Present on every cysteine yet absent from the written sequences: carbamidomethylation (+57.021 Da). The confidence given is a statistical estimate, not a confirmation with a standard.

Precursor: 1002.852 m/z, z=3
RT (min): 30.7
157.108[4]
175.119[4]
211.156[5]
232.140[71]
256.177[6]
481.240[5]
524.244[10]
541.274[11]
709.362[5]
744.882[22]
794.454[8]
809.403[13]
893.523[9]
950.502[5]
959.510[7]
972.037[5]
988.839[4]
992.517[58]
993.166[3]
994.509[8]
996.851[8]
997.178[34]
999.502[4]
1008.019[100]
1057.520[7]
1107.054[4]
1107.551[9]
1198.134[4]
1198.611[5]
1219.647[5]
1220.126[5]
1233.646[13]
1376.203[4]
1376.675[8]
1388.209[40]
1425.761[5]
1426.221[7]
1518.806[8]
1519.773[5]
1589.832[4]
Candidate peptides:
1. RVPVAAAEVPGAAAEEAPGRDPSPVAPPDGR, probability 90%
Modifications: none | Chemical formula: C129H208N40O43 | Monoisotopic mass: 3005.5319 Da | Neutral mass: 3005.534 Da | Order not fixed by the main ion series: R1-V2, P3-E8, P10-E15, P18-R20, P22-V25, P27-D29
Assigned peaks:
y1-H2O: 157.108
y1: 175.119
y2: 232.140
b2: 256.177
y5-NH3: 524.244
y5: 541.274
y14^2: 709.362
y15^2: 744.882
b8: 794.454
y16^2: 809.403
b9: 893.523
b20^2: 950.502
y10: 992.517
precursor-H2O^3: 996.851
precursor-NH3^3: 997.178
b21-NH3^2: 999.502
b21^2: 1008.019
y22^2: 1057.520
y23^2: 1107.054
y11: 1107.551
b25^2: 1198.134
b26^2: 1233.646
y29^2: 1376.203
b29^2: 1388.209
b16: 1518.806
b17: 1589.832

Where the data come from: Sample details: run type: standard. Note that fragmentation was by HCD. Origin: chemical peptide synthesis.